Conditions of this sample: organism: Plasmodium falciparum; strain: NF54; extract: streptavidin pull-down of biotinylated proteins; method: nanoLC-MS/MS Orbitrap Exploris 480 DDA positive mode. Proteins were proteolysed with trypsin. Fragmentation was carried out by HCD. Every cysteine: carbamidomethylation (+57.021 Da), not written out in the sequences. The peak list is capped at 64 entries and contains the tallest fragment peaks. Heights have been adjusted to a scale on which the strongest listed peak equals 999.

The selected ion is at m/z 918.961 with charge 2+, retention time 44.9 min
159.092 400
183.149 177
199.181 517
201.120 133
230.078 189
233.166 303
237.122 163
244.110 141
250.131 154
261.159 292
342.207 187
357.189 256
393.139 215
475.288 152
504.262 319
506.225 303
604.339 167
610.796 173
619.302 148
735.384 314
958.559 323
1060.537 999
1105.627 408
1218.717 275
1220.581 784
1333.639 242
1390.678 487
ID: IFWGICPIDVFQEGR
Chance of being right: 90%
Close rivals: -
PTMs: only the fixed ones | Elemental formula: C86H125N21O22S | Intensity explained: 54% | Backbone bonds with an ion: 6 of 14 | Specificity: one end was not made by the enzyme | Order not fixed by the main ion series: I1-F2, P7-D9, V10-R15
Ion assignments:
159.092 400 W immonium
183.149 177 unknown
199.181 517 unknown
201.120 133 unknown
230.078 189 unknown
233.166 303 a2
237.122 163 unknown
244.110 141 int. WG
250.131 154 unknown
261.159 292 b2
342.207 187 unknown
357.189 256 unknown
393.139 215 unknown
475.288 152 unknown
504.262 319 b4
506.225 303 unknown
604.339 167 unknown
610.796 173 y10++
619.302 148 unknown
735.384 314 y6
958.559 323 unknown
1060.537 999 y9
1105.627 408 unknown
1218.717 275 unknown
1220.581 784 y10
1333.639 242 y11
1390.678 487 y12